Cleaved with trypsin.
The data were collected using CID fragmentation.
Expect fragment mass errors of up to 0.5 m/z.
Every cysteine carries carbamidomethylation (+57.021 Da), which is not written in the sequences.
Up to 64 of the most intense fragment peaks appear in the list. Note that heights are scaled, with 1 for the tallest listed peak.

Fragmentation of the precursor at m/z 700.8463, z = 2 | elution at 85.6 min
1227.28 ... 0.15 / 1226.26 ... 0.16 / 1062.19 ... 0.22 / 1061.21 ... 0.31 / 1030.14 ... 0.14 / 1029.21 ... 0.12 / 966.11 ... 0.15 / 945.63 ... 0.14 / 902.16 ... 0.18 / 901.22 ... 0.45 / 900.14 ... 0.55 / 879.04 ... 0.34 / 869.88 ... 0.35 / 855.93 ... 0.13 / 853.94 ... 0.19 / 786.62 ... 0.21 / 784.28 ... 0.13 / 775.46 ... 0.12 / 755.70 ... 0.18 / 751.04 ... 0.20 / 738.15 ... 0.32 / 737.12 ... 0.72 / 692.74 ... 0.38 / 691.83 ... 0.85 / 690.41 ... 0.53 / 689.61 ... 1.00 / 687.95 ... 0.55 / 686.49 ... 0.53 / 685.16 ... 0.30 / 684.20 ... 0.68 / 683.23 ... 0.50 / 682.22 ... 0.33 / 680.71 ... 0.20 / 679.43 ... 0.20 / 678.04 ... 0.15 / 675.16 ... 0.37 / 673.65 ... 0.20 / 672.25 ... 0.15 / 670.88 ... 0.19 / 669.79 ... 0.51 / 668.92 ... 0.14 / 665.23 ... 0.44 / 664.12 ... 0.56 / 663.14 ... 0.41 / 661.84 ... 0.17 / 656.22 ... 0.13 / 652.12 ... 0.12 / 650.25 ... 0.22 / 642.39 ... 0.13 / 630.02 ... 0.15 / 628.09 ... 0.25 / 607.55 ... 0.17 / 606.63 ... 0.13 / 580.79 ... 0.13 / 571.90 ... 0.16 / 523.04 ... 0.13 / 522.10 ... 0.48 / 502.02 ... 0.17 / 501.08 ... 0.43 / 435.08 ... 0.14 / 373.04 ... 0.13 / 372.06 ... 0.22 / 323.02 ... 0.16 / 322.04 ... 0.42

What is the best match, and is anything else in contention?
[Gln->pyro-Glu]-QFLEYSQSLFR
Confidence in the match: 0.99
Close rivals: n/a

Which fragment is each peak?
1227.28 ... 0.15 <b10 isotope> / 1226.26 ... 0.16 <b10> / 1062.19 ... 0.22 <n/a> / 1061.21 ... 0.31 <n/a> / 1030.14 ... 0.14 <n/a> / 1029.21 ... 0.12 <y8> / 966.11 ... 0.15 <b8> / 945.63 ... 0.14 <n/a> / 902.16 ... 0.18 <n/a> / 901.22 ... 0.45 <n/a> / 900.14 ... 0.55 <y7> / 879.04 ... 0.34 <n/a> / 869.88 ... 0.35 <n/a> / 855.93 ... 0.13 <n/a> / 853.94 ... 0.19 <n/a> / 786.62 ... 0.21 <n/a> / 784.28 ... 0.13 <n/a> / 775.46 ... 0.12 <n/a> / 755.70 ... 0.18 <n/a> / 751.04 ... 0.20 <b6> / 738.15 ... 0.32 <y6 isotope> / 737.12 ... 0.72 <y6> / 692.74 ... 0.38 <n/a> / 691.83 ... 0.85 <p-18^2+> / 690.41 ... 0.53 <n/a> / 689.61 ... 1.00 <n/a> / 687.95 ... 0.55 <n/a> / 686.49 ... 0.53 <n/a> / 685.16 ... 0.30 <n/a> / 684.20 ... 0.68 <n/a> / 683.23 ... 0.50 <n/a> / 682.22 ... 0.33 <n/a> / 680.71 ... 0.20 <n/a> / 679.43 ... 0.20 <n/a> / 678.04 ... 0.15 <n/a> / 675.16 ... 0.37 <n/a> / 673.65 ... 0.20 <n/a> / 672.25 ... 0.15 <n/a> / 670.88 ... 0.19 <n/a> / 669.79 ... 0.51 <n/a> / 668.92 ... 0.14 <n/a> / 665.23 ... 0.44 <n/a> / 664.12 ... 0.56 <b5> / 663.14 ... 0.41 <n/a> / 661.84 ... 0.17 <n/a> / 656.22 ... 0.13 <n/a> / 652.12 ... 0.12 <n/a> / 650.25 ... 0.22 <y5> / 642.39 ... 0.13 <n/a> / 630.02 ... 0.15 <n/a> / 628.09 ... 0.25 <n/a> / 607.55 ... 0.17 <n/a> / 606.63 ... 0.13 <n/a> / 580.79 ... 0.13 <n/a> / 571.90 ... 0.16 <y9^2+> / 523.04 ... 0.13 <y4 isotope> / 522.10 ... 0.48 <y4> / 502.02 ... 0.17 <b4 isotope> / 501.08 ... 0.43 <b4> / 435.08 ... 0.14 <y3> / 373.04 ... 0.13 <n/a> / 372.06 ... 0.22 <b3> / 323.02 ... 0.16 <n/a> / 322.04 ... 0.42 <y2>

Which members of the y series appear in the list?
y2, y3, y4, y5, y6, y7, y8 and y9.

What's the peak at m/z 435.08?
m/z 435.08 is identified as y3, representing the last 3 residues (LFR), charge 1+.